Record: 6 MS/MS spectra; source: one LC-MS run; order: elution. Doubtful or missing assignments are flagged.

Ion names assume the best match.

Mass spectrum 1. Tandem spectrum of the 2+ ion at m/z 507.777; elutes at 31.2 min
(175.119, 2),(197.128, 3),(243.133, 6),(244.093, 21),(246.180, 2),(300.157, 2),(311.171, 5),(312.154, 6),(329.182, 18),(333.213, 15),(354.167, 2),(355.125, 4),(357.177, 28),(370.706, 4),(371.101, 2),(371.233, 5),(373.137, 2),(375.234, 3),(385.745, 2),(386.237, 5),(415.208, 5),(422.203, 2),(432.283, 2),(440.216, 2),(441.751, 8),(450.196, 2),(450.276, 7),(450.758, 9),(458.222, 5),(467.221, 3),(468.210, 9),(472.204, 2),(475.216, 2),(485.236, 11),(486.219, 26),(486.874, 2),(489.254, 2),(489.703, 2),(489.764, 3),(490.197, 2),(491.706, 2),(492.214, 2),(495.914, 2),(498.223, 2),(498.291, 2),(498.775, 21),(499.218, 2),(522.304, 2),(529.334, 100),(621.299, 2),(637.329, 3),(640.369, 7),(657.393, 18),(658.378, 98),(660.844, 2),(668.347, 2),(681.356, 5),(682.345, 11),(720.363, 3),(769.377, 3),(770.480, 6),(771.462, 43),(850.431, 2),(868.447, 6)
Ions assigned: 197.128 = internal-PV | 243.133 = internal-EI | 244.093 = b3 | 246.180 = y2 | 300.157 = internal-GEI | 329.182 = a4 | 333.213 = y3 | 357.177 = b4 | 386.237 = y7^2 | 432.283 = y4 | 441.751 = y8-H2O^2 | 450.758 = y8^2 | 458.222 = a5 | 468.210 = b5-H2O | 486.219 = b5 | 498.775 = precursor-H2O^2 | 529.334 = y5 | 640.369 = y6-H2O | 658.378 = y6 | 682.345 = b7 | 769.377 = b8 | 771.462 = y7 | 850.431 = b9-H2O | 868.447 = b9
Proposed peptide: GGEIQ(deam)PVSVK (very high, 99%)
Calculated mass: 1013.5393 Da; Bond coverage: 8 of 9; Taxon: Homo sapiens; Observed mass: 1013.539 Da

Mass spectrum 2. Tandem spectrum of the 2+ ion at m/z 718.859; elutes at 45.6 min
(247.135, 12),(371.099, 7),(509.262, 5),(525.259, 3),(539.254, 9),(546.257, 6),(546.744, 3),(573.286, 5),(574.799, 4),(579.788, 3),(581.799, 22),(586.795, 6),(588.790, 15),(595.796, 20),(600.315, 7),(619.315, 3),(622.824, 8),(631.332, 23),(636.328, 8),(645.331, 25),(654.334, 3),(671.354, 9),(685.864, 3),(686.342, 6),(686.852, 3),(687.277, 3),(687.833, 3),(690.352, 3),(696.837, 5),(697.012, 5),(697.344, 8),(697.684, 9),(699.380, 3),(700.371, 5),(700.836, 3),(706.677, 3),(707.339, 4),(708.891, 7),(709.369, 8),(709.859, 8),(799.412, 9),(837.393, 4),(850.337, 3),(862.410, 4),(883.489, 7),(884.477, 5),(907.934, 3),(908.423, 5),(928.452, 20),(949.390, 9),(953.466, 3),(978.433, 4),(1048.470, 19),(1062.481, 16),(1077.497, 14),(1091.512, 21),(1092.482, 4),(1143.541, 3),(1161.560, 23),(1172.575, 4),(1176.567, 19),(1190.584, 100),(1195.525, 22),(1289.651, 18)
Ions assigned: 509.262 = y4 | 546.257 = b10^2 | 586.795 = b11-H2O^2 | 595.796 = b11^2 | 600.315 = b5 | 636.328 = b12-H2O^2 | 645.331 = b12^2 | 654.334 = b6-NH3 | 671.354 = b6 | 709.859 = precursor-H2O^2 | 799.412 = b8 | 837.393 = y8 | 928.452 = b9 | 1091.512 = b10 | 1172.575 = b11-H2O | 1190.584 = b11 | 1195.525 = y11 | 1289.651 = b12
Proposed peptide: IKWGDAGAEYVVE (very high, 99%)
Calculated mass: 1435.6983 Da; Bond coverage: 8 of 12; Taxon: Homo sapiens; Observed mass: 1435.703 Da

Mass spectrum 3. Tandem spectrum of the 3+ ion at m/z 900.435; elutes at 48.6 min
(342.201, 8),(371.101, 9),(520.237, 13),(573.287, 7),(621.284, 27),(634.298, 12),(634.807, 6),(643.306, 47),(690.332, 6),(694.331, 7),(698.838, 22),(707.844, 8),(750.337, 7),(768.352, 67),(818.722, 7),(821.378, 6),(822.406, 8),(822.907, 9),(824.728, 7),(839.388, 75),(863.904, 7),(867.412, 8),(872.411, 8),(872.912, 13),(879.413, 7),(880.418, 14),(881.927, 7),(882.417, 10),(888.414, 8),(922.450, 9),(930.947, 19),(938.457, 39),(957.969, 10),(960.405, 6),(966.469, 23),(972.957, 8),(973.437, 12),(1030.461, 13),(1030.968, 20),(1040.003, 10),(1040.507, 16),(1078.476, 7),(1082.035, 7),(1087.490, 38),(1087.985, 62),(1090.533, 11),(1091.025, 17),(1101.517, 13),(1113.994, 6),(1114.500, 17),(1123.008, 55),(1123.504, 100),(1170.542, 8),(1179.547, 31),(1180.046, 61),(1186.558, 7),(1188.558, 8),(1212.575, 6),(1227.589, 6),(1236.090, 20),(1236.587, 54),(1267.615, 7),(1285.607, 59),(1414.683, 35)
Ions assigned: 342.201 = b3 | 520.237 = y4 | 621.284 = y5 | 634.298 = y11-H2O^2 | 643.306 = y11^2 | 698.838 = b13-H2O^2 | 707.844 = b13^2 | 750.337 = y6-H2O | 768.352 = y6 | 821.378 = y7-H2O | 822.406 = y14^2 | 822.907 = y14^2 isotope | 839.388 = y7 | 867.412 = b8-NH3 | 872.411 = b16-H2O^2 | 872.912 = b16-NH3^2 | 922.450 = b17-NH3^2 | 930.947 = b17^2 | 938.457 = y8 | 957.969 = b18-NH3^2 | 966.469 = b18^2 | 972.957 = y17^2 | 1030.461 = y18^2 | 1030.968 = y18^2 isotope | 1040.003 = b19^2 | 1040.507 = b19^2 isotope | 1078.476 = y19-H2O^2 | 1087.490 = y19^2 | 1087.985 = y19^2 isotope | 1090.533 = b20^2 | 1101.517 = y9 | 1113.994 = y20-H2O^2 | 1114.500 = y20-NH3^2 | 1123.008 = y20^2 | 1123.504 = y20^2 isotope | 1170.542 = y10-H2O | 1179.547 = y21^2 | 1180.046 = y21^2 isotope | 1188.558 = y10 | 1212.575 = b11 | 1227.589 = y22-NH3^2 | 1236.090 = y22^2 | 1236.587 = y22^2 isotope | 1285.607 = y11 | 1414.683 = b13
Proposed peptide: VEIIANDQ(deam)GN(deam)RTTPSYVAFTDTER (low, 45%) / VEILANDQ(deam)GN(deam)RTTPSYVAFTDTER (low, 45%)
The I/L forms fit the peaks equally well.
Observed mass: 2698.283 Da

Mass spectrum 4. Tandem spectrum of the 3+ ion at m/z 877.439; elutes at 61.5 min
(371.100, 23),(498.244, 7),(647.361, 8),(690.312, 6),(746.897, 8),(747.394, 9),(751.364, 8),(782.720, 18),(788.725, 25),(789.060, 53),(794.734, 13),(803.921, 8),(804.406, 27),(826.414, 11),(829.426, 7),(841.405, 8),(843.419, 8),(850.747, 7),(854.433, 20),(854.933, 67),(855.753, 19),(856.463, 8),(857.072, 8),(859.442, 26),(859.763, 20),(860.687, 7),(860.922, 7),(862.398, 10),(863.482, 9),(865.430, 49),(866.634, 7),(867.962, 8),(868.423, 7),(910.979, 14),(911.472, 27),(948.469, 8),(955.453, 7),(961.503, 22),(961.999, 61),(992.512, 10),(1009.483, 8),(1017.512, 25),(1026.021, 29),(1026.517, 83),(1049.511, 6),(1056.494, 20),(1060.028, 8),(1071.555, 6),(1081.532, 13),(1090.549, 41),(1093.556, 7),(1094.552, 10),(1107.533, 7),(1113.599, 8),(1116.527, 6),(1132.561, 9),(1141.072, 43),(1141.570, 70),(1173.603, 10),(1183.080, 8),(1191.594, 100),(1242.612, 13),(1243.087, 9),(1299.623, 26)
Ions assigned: 690.312 = b6-H2O | 746.897 = y13^2 | 747.394 = y13^2 isotope | 794.734 = y21^3 | 804.406 = y14^2 | 854.933 = y15^2 | 863.482 = y7 | 911.472 = y16^2 | 961.999 = y17^2 | 992.512 = y8 | 1017.512 = y18-H2O^2 | 1026.517 = y18^2 | 1081.532 = y19-H2O^2 | 1090.549 = y19^2 | 1107.533 = b19^2 | 1132.561 = y20-NH3^2 | 1141.072 = y20^2 | 1141.570 = y20^2 isotope | 1183.080 = y21-NH3^2 | 1191.594 = y21^2 | 1242.612 = b22^2
Proposed peptide: TFTTQETITN(deam)AETAKEWFLQAAK (high, 95%)
Calculated mass: 2629.2912 Da; Bond coverage: 13 of 22; Taxon: Homo sapiens; Observed mass: 2629.295 Da

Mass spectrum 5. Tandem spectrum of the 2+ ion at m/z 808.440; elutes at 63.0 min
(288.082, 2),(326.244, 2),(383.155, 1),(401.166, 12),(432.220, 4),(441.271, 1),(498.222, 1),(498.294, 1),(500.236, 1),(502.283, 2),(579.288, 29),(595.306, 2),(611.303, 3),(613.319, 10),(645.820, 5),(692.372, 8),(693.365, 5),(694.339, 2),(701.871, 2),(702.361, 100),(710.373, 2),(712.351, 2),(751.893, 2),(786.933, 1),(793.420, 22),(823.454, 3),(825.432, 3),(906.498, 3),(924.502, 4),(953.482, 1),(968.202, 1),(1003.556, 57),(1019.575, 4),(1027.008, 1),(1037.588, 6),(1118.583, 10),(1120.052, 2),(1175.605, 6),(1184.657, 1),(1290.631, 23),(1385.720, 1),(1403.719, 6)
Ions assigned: 288.082 = internal-N(deam)GN(deam) | 326.244 = b3 | 401.166 = internal-IN(deam)GN(deam) | 432.220 = y3 | 441.271 = b4 | 498.294 = b5 | 502.283 = y8^2 | 579.288 = y4 | 595.306 = b6-H2O | 613.319 = b6 | 645.820 = y11^2 | 692.372 = y5 | 702.361 = y12^2 | 710.373 = b7 | 751.893 = y13^2 | 793.420 = y6 | 823.454 = b8 | 906.498 = y7 | 924.502 = b9 | 1003.556 = y8 | 1019.575 = b10-H2O | 1037.588 = b10 | 1118.583 = y9 | 1175.605 = y10 | 1184.657 = b11 | 1290.631 = y11 | 1403.719 = y12
Proposed peptide: LVIN(deam)GN(deam)PITIFQER (very high, 99%)
Calculated mass: 1614.8617 Da; Bond coverage: 11 of 13; Taxon: Homo sapiens; Observed mass: 1614.865 Da

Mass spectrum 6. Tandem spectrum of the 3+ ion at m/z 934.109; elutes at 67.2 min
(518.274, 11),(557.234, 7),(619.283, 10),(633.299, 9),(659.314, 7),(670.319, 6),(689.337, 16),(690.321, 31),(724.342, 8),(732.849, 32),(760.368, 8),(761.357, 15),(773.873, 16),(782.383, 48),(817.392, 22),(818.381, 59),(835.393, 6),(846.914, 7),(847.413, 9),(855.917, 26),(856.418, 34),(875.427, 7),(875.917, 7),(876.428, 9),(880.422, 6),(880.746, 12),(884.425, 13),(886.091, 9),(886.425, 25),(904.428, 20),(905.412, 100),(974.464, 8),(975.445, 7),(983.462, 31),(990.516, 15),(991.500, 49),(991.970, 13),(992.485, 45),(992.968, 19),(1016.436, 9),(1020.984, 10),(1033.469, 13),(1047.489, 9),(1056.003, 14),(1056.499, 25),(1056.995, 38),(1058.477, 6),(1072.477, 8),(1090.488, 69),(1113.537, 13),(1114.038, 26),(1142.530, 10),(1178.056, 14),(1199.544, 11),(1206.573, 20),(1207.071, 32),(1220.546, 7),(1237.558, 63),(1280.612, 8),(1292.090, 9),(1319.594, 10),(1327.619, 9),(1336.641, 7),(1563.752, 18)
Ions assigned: 518.274 = y4 | 557.234 = b6-H2O | 619.283 = y12^2 | 633.299 = y5 | 659.314 = b12^2 | 670.319 = b7-H2O | 690.321 = y6 | 724.342 = b13-NH3^2 | 732.849 = b13^2 | 761.357 = y7 | 773.873 = b14-NH3^2 | 782.383 = b14^2 | 817.392 = b8-H2O | 818.381 = y8 | 835.393 = b8 | 846.914 = b15-H2O^2 | 847.413 = b15-NH3^2 | 855.917 = b15^2 | 856.418 = b15^2 isotope | 875.427 = b16-H2O^2 | 875.917 = b16-NH3^2 | 884.425 = b16^2 | 886.091 = y24^3 | 886.425 = y24^3 isotope | 905.412 = y9 | 974.464 = b9-NH3 | 983.462 = y18^2 | 991.500 = b9 | 991.970 = b18^2 | 1016.436 = y10-NH3 | 1033.469 = y10 | 1047.489 = b20-NH3^2 | 1056.003 = b20^2 | 1056.499 = b20^2 isotope | 1056.995 = y19^2 | 1072.477 = y11-H2O | 1090.488 = y11 | 1113.537 = y20^2 | 1114.038 = y20^2 isotope | 1178.056 = y21^2 | 1206.573 = y22^2 | 1207.071 = y22^2 isotope | 1237.558 = y12 | 1292.090 = b24^2 | 1319.594 = y13-NH3 | 1327.619 = b25^2 | 1563.752 = b14
Proposed peptide: SGPFGQ(deam)IFRPDNFVFGQSGAGN(deam)NWAK (high, 90%) / SGPFGQ(deam)IFRPDNFVFGQSGAGNN(deam)WAK (very low, 5%)
The fragments leave the site open.
Calculated mass: 2799.3041 Da; Bond coverage: 20 of 25; Observed mass: 2799.305 Da

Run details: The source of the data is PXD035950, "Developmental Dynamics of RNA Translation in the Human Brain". Organism of origin: Homo sapiens. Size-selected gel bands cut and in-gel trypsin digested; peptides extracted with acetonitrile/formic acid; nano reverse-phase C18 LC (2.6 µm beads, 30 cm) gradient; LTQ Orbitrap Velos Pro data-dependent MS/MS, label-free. Protease: trypsin. Mass spectrometer: LTQ Orbitrap Velos. Fragmentation method: CID.